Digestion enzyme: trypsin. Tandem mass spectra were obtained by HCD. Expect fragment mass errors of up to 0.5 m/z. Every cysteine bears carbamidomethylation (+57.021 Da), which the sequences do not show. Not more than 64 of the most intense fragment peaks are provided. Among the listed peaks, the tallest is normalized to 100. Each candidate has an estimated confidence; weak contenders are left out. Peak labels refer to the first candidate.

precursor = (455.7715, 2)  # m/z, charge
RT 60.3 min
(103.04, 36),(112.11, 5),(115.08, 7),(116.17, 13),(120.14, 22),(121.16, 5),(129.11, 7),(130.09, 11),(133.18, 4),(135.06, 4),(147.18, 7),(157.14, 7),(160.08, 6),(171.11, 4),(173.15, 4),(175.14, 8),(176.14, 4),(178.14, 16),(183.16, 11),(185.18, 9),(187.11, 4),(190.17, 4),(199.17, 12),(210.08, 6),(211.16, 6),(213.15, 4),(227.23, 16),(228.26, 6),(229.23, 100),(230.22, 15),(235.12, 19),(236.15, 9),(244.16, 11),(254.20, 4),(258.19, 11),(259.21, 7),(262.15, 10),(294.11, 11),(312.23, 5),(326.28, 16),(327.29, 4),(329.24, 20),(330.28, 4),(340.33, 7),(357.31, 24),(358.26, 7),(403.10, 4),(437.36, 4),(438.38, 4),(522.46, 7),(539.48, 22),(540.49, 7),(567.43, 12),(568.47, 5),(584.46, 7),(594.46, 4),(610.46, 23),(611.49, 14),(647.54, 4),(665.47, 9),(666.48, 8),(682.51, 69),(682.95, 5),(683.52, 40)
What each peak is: -
Proposed peptide: unassigned
Observed mass: 909.528 Da